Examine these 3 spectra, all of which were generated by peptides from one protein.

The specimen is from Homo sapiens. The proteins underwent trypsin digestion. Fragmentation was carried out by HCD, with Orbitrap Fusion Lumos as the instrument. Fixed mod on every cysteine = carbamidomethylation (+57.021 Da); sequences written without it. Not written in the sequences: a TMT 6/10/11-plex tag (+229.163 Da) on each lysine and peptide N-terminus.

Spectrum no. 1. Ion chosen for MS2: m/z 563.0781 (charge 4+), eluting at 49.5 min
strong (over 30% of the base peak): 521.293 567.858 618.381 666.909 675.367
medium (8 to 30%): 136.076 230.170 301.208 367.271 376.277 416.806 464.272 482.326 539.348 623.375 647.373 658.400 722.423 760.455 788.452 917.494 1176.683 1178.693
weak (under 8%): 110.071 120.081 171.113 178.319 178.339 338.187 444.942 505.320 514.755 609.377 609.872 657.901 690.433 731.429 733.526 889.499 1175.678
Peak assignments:
136.076  imm(Y)
171.113  GI internal
230.170  whole tag
301.208  b(1)
367.271  y(2) 2+
376.277  y(1)
416.806  y(3) 2+
444.942  y(8) 3+
464.272  b(2)
482.326  y(4) 2+
521.293  b(3)
539.348  y(5) 2+
567.858  y(6) 2+
609.377  y(7)-H2O 2+
609.872  y(7)-NH3 2+
618.381  y(7) 2+
647.373  a(5)
657.901  y(8)-H2O 2+
658.400  y(8)-NH3 2+
666.909  y(8) 2+
675.367  b(5)
722.423  y(9)-H2O 2+
731.429  y(9) 2+
760.455  a(6)
788.452  b(6)
889.499  a(7)
917.494  b(7)
Hits:
* AYGPGIEPTGNMVKK: 0.99

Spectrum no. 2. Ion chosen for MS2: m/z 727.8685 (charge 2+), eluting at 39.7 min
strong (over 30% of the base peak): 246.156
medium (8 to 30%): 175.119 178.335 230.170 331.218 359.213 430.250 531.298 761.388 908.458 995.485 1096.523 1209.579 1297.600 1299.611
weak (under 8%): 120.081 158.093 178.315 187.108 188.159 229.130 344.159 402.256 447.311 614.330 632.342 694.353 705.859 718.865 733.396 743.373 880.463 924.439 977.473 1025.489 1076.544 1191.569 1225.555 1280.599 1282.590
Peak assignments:
120.081  imm(F)
158.093  y(1)-NH3
175.119  y(1)
187.108  SV internal
229.130  y(2)-NH3
230.170  whole tag
246.156  y(2)
331.218  a(1)
344.159  y(3)-NH3
359.213  b(1)
402.256  a(2)
430.250  b(2)
531.298  b(3)
614.330  b(4)-H2O
632.342  b(4)
694.353  y(6)
718.865  precursor-H2O 2+
733.396  a(5)
743.373  b(5)-H2O
761.388  b(5)
880.463  a(6)
908.458  b(6)
924.439  y(8)
977.473  b(7)-H2O
995.485  b(7)
1025.489  y(9)
1076.544  b(8)-H2O
1096.523  y(10)
1191.569  b(9)-H2O
1209.579  b(9)
Hits:
* EATTEFSVDAR: 0.99

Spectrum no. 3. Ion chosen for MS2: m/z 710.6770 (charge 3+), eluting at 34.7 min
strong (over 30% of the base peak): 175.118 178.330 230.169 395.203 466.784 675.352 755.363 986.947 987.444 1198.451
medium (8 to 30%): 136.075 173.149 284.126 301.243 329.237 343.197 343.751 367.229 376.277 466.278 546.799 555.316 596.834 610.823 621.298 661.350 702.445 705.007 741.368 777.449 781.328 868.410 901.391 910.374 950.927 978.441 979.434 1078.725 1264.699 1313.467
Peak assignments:
136.075  imm(Y)
175.118  y(1)
230.169  whole tag
301.243  a(1)
329.237  b(1)
343.751  b(2) 2+
395.203  y(3)
466.784  b(4) 2+
546.799  b(5) 2+
610.823  b(6) 2+
621.298  y(5)
675.352  b(7) 2+
705.007  precursor-NH3 3+
755.363  b(8) 2+
781.328  y(6)
868.410  b(10) 2+
901.391  y(12) 2+
910.374  y(7)
978.441  b(12) 2+
1198.451  y(9)
1313.467  y(10)
Hits:
* VKMDCQECPEGYR: 0.99

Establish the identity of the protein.
Filamin-A (FLNA, P21333).